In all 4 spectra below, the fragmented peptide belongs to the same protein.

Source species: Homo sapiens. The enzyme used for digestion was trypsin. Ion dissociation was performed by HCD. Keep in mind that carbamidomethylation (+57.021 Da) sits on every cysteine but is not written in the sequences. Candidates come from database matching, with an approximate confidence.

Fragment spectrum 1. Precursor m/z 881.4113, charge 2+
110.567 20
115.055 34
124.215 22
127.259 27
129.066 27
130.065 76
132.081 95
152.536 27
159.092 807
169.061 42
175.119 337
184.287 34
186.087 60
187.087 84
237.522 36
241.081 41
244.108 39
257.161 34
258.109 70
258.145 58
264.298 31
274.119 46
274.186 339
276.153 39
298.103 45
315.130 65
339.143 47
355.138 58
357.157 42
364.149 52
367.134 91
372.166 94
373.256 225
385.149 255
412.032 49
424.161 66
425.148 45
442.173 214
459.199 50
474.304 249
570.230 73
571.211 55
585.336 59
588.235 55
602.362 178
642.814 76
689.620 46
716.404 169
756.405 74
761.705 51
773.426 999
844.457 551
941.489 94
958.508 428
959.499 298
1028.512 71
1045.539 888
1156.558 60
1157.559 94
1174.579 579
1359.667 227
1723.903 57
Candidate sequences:
* ESWGQESNAGNQTVVR	secure, 99%
Peak identities: 129.07 [internal AG]; 159.09 [immonium W]; 175.12 [y1]; 186.09 [internal GQ]; 244.11 [internal WG]; 257.16 [y2-NH3]; 258.11 [internal QE]; 274.12 [internal SW]; 274.19 [y2]; 315.13 [internal GQE]; 372.17 [internal WGQ]; 373.26 [y3]; 385.15 [b3-H2O]; 442.17 [b4-H2O]; 459.20 [internal SWGQ]; 474.30 [y4]; 570.23 [b5-H2O]; 571.21 [b5-NH3]; 585.34 [y5-NH3]; 588.24 [b5]; 602.36 [y5]; 642.81 [y12-H2O 2+]; 716.40 [y6]; 756.41 [y7-NH3]; 773.43 [y7]; 844.46 [y8]; 958.51 [y9]; 1028.51 [y10-NH3]; 1045.54 [y10]; 1157.56 [y11-NH3]; 1174.58 [y11]; 1359.67 [y13]

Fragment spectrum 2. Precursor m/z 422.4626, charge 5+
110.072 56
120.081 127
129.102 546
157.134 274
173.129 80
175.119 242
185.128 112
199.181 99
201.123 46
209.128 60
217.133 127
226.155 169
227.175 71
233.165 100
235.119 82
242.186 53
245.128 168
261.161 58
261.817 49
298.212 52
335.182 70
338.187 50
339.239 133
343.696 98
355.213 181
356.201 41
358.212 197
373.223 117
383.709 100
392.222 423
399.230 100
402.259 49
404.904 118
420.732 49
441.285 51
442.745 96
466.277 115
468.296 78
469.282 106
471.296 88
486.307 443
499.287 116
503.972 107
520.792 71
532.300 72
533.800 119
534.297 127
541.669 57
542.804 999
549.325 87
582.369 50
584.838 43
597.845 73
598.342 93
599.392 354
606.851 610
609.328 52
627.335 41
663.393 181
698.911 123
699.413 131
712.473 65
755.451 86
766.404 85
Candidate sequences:
* KPFLLLAIKSLTPHFARR	secure, 99%
Peak identities: 110.07 [immonium H]; 120.08 [immonium F]; 157.13 [internal LA-CO]; 173.13 [internal SL-CO]; 175.12 [y1]; 185.13 [internal LA]; 199.18 [internal LL-CO]; 201.12 [internal SL]; 209.13 [b2-NH3]; 217.13 [internal PF-CO]; 226.16 [b2]; 227.18 [internal LL]; 233.17 [internal FL-CO]; 235.12 [internal PH]; 242.19 [internal IK]; 245.13 [internal PF]; 261.16 [internal FL]; 261.82 [y6 3+]; 298.21 [internal LLA]; 335.18 [y5-NH3 2+]; 343.70 [y5 2+]; 355.21 [b3-H2O]; 358.21 [internal PFL]; 373.22 [b3]; 383.71 [y6-NH3 2+]; 392.22 [y6 2+]; 402.26 [y3]; 404.90 [y10 3+]; 442.75 [y7 2+]; 466.28 [y12 3+]; 468.30 [b4-H2O]; 469.28 [b4-NH3]; 471.30 [internal PFLL]; 486.31 [b4]; 499.29 [y8 2+]; 503.97 [y13 3+]; 532.30 [y4-NH3]; 533.80 [y9-H2O 2+]; 534.30 [y9-H2O 2+ isotope]; 541.67 [y14 3+]; 542.80 [y9 2+]; 549.33 [y4]; 582.37 [b5-NH3]; 597.85 [y10-H2O 2+]; 598.34 [y10-NH3 2+]; 599.39 [b5]; 606.85 [y10 2+]; 609.33 [internal PHFAR]; 663.39 [y11 2+]; 698.91 [y12 2+]; 699.41 [y12 2+ isotope]; 712.47 [b6]; 755.45 [y13 2+]; 766.40 [y6-NH3]

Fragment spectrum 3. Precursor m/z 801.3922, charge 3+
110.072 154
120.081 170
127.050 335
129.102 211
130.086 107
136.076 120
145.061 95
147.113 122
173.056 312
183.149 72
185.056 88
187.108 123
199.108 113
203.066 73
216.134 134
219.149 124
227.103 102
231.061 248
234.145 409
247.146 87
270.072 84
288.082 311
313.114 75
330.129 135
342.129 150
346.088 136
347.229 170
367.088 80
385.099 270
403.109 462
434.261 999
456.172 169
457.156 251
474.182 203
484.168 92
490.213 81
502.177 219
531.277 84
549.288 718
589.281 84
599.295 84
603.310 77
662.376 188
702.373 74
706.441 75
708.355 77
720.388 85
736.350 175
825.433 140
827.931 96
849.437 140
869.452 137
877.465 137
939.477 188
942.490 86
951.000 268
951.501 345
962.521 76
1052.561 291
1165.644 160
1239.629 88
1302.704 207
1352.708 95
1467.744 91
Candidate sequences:
* GDDDVFVNTHHILNYLN[+0.9840]SLSK	secure, 99%
Peak identities: 110.07 [immonium H]; 120.08 [immonium F]; 129.10 [y1-H2O]; 130.09 [y1-NH3]; 136.08 [immonium Y]; 145.06 [a2]; 147.11 [y1]; 173.06 [b2]; 185.06 [internal N[+0.9840]S-H2O]; 203.07 [internal N[+0.9840]S]; 216.13 [y2-H2O]; 219.15 [internal VF-CO]; 231.06 [internal DD]; 234.15 [y2]; 247.15 [internal VF]; 270.07 [b3-H2O]; 288.08 [b3]; 330.13 [internal DDV]; 346.09 [internal DDD]; 347.23 [y3]; 385.10 [b4-H2O]; 403.11 [b4]; 434.26 [y4]; 474.18 [a5]; 484.17 [b5-H2O]; 490.21 [internal NTHH]; 502.18 [b5]; 531.28 [y5-H2O]; 549.29 [y5]; 662.38 [y6]; 720.39 [y12 2+]; 825.43 [y7]; 827.93 [y14 2+]; 877.47 [y15 2+]; 939.48 [y8]; 942.49 [y16-NH3 2+]; 951.00 [y16 2+]; 951.50 [y16 2+ isotope]; 1052.56 [y9]; 1165.64 [y10]; 1302.70 [y11]

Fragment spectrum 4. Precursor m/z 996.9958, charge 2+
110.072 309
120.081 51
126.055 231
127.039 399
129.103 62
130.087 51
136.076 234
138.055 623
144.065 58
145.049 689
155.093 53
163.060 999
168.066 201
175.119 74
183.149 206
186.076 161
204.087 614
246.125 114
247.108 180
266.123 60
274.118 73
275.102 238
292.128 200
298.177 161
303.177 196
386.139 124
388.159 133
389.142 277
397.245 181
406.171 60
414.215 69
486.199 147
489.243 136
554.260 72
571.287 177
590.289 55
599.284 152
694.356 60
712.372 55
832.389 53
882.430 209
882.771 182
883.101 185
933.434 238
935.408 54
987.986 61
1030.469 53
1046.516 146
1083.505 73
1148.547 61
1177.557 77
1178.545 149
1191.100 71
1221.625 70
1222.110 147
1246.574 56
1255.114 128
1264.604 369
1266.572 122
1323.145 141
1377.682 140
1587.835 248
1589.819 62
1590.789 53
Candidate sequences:
* QYNPILSMLTNQTGEAGR	secure, 99%
Peak identities: 136.08 [immonium Y]; 175.12 [y1]; 274.12 [b2-H2O]; 275.10 [b2-NH3]; 292.13 [b2]; 303.18 [y3]; 388.16 [b3-H2O]; 389.14 [b3-NH3]; 406.17 [b3]; 414.22 [y4-H2O]; 486.20 [b4-NH3]; 489.24 [y5]; 590.29 [y6]; 599.28 [b5-NH3]; 712.37 [b6-NH3]; 832.39 [y8]; 933.43 [y9]; 987.99 [precursor-H2O 2+]; 1046.52 [y10]; 1177.56 [y11]; 1246.57 [y12-H2O]; 1264.60 [y12]; 1377.68 [y13]; 1587.84 [y15]

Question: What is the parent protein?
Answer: N-acetyllactosaminide beta-1,3-N-acetylglucosaminyltransferase 2 (B3GNT2, Q9NY97).

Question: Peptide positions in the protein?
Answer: QYNPILSMLTNQTGEAGR (69-86), KPFLLLAIKSLTPHFARR (141-158), ESWGQESNAGNQTVVR (163-178), GDDDVFVNTHHILNYLNSLSK (244-264).

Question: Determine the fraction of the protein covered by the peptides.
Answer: The covered part amounts to 73 of 397 residues (18%).